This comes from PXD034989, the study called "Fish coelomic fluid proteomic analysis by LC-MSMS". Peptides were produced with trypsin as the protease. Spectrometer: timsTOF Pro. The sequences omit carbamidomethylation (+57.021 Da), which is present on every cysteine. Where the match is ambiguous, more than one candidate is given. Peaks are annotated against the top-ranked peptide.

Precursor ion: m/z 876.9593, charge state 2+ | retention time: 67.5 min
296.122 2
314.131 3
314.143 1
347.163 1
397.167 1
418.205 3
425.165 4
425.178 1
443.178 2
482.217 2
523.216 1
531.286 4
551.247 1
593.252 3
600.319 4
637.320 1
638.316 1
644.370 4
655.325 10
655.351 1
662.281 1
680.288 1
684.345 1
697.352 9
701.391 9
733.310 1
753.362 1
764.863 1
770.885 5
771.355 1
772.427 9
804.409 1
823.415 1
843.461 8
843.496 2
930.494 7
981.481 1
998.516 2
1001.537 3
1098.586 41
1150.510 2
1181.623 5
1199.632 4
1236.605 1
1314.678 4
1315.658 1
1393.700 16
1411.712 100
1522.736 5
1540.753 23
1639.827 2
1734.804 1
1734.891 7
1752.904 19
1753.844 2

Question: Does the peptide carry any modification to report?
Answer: No, none.

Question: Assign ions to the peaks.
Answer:
  296.122 PDT-H2O internal
  314.131 PDT internal
  347.163 y3
  418.205 y4
  443.178 EPDT internal
  531.286 y5
  600.319 y13 2+
  637.320 b6-H2O
  644.370 y6
  655.325 b6
  697.352 y15-H2O 2+
  701.391 y7
  770.885 y16 2+
  772.427 y8
  823.415 b8
  843.461 y9
  930.494 y10
  981.481 b10
  1001.537 y11
  1098.586 y12
  1181.623 y13-H2O
  1199.632 y13
  1393.700 y15-H2O
  1411.712 y15
  1522.736 y16-H2O
  1540.753 y16
  1639.827 y17
  1752.904 prec

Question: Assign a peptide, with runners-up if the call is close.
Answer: LVEPDTPASAAGLLAGDR (confidence 99%)

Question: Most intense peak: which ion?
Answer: What appears at m/z 1411.712 is y15, namely the last 15 residues (PDTPASAAGLLAGDR), charge 1+.

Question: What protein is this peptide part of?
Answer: Na(+)/H(+) exchange regulatory cofactor NHE-RF (LOC116067460, A0A8C9XNL2, Sander lucioperca), residues 35 to 52.